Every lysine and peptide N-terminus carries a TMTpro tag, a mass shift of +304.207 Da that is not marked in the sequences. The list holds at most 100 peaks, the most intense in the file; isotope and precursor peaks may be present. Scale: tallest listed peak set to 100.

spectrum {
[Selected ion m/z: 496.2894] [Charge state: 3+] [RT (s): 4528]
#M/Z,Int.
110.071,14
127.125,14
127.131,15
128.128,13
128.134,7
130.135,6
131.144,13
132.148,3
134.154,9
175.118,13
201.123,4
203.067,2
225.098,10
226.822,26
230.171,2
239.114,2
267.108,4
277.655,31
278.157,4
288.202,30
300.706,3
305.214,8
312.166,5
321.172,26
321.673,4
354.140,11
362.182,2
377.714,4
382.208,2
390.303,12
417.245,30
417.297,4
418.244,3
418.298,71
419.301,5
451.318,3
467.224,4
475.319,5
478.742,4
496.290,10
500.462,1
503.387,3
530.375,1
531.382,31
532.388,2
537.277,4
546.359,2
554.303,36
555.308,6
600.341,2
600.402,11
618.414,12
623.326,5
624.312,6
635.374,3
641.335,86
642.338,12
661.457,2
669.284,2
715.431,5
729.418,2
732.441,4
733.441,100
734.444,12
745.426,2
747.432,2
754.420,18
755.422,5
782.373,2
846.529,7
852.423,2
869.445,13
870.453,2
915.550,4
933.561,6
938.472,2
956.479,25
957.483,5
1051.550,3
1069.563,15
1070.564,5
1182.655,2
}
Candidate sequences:
- LLSDISHELR, 99%
Mods: only the fixed ones
Elemental formula: C59[13C]7H112N16[15N]2O20
Calculated monoisotopic mass: 1485.8476 Da
Explained intensity: 92%
Backbone bonds with an ion: 9 of 9
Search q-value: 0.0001
Order taken from the database: none
Marked peaks:
y1	175.12
y2	288.20
y3	417.25
y4	554.30
y4++	277.66
y5	641.34
y5++	321.17
y6	754.42
y6++	377.71
y7	869.45
y8	956.48
y8++	478.74
y9	1069.56
b1	418.30
b2	531.38
b3	618.41
b4	733.44
b5	846.53
b6	933.56
y4-NH3	537.28
y5-H2O	623.33
y5-NH3	624.31
y5-H2O++	312.17
y7-NH3	852.42
y8-H2O	938.47
y9-H2O	1051.55
b3-H2O	600.40
b4-H2O	715.43
b6-H2O	915.55
a1	390.30
a2	503.39
prec+++	496.29
int LS	201.12
int SD	203.07
int SH	225.10
int HE-CO	239.11
int HE	267.11
int SHE	354.14
int ISHE	467.22
imm(H)	110.07
cleaved tag	305.21
reporter ion	127.13
reporter ion	127.13
reporter ion	128.13
reporter ion	128.13
reporter ion	130.14
reporter ion	131.14
reporter ion	132.15
reporter ion	134.15
y4++ isotope	278.16
y5++ isotope	321.67
y3 isotope	418.24
b1 isotope	419.30
b2 isotope	532.39
y4 isotope	555.31
y5 isotope	642.34
b4 isotope	734.44
y6 isotope	755.42
y7 isotope	870.45
y8 isotope	957.48
y9 isotope	1070.56

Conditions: Enzyme: trypsin. The measurements were made on Orbitrap Fusion Lumos.